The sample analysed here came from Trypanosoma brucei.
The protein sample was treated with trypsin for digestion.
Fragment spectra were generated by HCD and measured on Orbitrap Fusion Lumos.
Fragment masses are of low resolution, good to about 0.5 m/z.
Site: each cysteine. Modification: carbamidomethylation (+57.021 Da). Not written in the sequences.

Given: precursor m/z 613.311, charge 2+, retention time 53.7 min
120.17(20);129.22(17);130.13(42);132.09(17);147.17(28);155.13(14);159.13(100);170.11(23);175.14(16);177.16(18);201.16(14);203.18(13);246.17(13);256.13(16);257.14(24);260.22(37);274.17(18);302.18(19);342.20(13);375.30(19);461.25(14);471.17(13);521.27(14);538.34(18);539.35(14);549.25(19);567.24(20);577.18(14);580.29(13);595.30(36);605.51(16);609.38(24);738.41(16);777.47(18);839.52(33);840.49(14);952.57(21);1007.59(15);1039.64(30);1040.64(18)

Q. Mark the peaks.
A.
129.22,y1-H2O
130.13,y1-NH3
147.17,y1
246.17,a2
256.13,b2-H2O
260.22,y2
274.17,b2
375.30,y3
521.27,y4-NH3
538.34,y4
609.38,y5
738.41,y6
839.52,y7
840.49,y7 13C
952.57,y8
1039.64,y9
1040.64,y9 13C

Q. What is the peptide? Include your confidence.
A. {"WSLTEAYDIK": 0.99}

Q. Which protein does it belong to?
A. 69 kDa paraflagellar rod protein (PFRA, P22225), residues 88 to 97 (not unique: other genes encoding it, 1).